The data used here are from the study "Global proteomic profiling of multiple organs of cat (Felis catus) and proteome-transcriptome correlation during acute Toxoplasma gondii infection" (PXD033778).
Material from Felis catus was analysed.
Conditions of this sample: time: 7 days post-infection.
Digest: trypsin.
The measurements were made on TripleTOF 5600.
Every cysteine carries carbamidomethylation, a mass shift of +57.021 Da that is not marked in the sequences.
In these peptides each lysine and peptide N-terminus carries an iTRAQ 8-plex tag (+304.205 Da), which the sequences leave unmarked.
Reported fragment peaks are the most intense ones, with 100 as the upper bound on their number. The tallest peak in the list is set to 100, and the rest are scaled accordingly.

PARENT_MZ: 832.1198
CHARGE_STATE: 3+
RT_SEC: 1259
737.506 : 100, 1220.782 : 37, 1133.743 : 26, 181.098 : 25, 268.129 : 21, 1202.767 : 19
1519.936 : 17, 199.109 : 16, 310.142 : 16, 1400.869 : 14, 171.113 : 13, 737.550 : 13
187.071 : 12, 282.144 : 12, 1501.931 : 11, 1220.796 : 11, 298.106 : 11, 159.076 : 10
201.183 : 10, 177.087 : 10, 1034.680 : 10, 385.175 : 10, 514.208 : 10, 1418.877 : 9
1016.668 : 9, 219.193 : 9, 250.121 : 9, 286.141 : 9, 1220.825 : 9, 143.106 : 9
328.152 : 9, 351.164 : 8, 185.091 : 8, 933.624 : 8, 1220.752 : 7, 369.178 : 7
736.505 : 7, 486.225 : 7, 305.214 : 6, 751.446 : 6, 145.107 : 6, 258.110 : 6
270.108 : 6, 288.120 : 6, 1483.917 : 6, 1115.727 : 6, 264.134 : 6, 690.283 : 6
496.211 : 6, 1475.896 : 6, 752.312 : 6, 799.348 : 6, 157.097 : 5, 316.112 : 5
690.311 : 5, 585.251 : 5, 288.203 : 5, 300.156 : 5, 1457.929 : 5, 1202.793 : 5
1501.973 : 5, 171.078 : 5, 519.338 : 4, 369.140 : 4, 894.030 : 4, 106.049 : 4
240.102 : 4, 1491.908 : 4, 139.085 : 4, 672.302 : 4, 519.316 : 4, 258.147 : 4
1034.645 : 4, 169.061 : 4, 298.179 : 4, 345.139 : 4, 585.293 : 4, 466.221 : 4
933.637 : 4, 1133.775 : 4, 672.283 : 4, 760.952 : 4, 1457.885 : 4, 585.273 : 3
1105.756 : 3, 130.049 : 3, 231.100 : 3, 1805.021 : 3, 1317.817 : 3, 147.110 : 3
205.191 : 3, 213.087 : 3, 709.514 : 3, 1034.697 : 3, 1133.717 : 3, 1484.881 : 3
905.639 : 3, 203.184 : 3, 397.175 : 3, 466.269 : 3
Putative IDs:
1. KPVTVSPTTPTSPTEGEAS | 0.99
Molecular formula: C94[13C]14H180N26[15N]2O38 | Theoretical neutral mass: 2493.3424 Da | Precursor mass error: -1.9 ppm | Backbone bonds with an ion: 11 of 18 | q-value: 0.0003 | From protein: Dynein light intermediate chain (DYNC1LI1, A0ABI7WZB2) | Protein positions: 506-524 | Protein's organism: Felis catus | Neutral mass: 2493.338 Da | Order not shown by the fragments: P2-V3, P10-S12, P13-E17
Peak assignments: 106.05 -> y1, 159.08 -> y2-H2O, 177.09 -> y2, 258.11 -> internal GEA, 268.13 -> internal SPT-H2O, 282.14 -> internal PTT-H2O, 286.14 -> internal SPT, 288.12 -> y3-H2O, 300.16 -> internal PTT, 305.21 -> cleaved tag, 316.11 -> internal EGE, 328.15 -> internal PTE, 345.14 -> y4-H2O, 585.25 -> internal PTEGEA, 672.28 -> y7-H2O, 690.28 -> y7, 709.51 -> a1, 737.51 -> b1, 894.03 -> b12-H2O^2, 905.64 -> a3, 933.64 -> b3, 1016.67 -> b4-H2O, 1034.68 -> b4, 1105.76 -> a5, 1115.73 -> b5-H2O, 1133.74 -> b5, 1202.77 -> b6-H2O, 1220.78 -> b6, 1317.82 -> b7, 1400.87 -> b8-H2O, 1418.88 -> b8, 1501.93 -> b9-H2O, 1519.94 -> b9